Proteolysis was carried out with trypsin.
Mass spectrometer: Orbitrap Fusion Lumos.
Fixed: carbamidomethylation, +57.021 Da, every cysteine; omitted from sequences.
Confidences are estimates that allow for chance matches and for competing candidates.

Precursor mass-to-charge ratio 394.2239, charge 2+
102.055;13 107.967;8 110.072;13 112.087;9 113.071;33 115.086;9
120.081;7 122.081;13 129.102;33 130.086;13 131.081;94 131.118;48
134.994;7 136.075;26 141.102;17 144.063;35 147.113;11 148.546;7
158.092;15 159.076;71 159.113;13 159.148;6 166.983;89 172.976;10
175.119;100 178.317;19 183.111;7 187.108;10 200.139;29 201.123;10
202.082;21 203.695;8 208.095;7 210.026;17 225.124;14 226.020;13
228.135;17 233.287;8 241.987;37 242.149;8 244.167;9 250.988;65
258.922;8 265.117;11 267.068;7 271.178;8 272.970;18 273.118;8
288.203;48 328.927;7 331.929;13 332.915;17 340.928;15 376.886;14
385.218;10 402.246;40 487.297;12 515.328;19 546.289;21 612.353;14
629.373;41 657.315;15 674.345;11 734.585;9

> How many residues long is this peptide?
The peptide is 7 residues long.

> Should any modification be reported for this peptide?
No modifications to list.

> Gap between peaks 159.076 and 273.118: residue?
It works out to 114.042, which fits asparagine (N) (residue mass 114.043).

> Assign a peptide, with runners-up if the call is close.
  ASNINLR (98%)

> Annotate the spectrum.
112.09: Imm-R-NH3, 131.08: a2, 158.09: y1-NH3, 159.08: b2, 175.12: y1, 271.18: y2-NH3, 273.12: b3, 288.20: y2, 385.22: p-H2O²⁺, 402.25: y3, 515.33: y4, 629.37: y5